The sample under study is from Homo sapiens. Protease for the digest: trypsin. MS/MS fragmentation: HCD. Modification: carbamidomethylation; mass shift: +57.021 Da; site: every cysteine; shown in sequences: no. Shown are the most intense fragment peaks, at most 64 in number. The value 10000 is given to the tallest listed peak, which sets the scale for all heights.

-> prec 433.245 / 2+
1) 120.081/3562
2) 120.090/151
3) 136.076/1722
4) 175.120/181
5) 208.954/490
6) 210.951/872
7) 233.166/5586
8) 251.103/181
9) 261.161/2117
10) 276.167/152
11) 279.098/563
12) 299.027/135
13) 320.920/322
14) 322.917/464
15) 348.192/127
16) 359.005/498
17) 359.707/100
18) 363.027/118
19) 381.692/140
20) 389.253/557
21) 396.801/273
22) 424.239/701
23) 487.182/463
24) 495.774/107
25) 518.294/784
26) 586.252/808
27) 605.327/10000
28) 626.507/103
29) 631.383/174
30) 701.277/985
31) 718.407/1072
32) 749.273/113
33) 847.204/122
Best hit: FLSELTR
Confidence in the match: 95%
Alternative assignments: FISETLR (5%)
Modifications: none
Molecular formula: C39H64N10O12
Monoisotopic mass: 864.4705 Da
Intensity explained: 74%
Bonds covered: 6 of 6
Measured neutral mass: 864.475 Da
Residues whose order the peaks leave open: none
What each peak is for the first candidate: y5+ = 605.327, a2+ = 233.166, Imm-F = 120.081, b2+ = 261.161, y6+ = 718.407, y4+ = 518.294, precursor-H2O++ = 424.239, y3+ = 389.253, y1+ = 175.120, y2+ = 276.167, b3+ = 348.192, y6++ = 359.707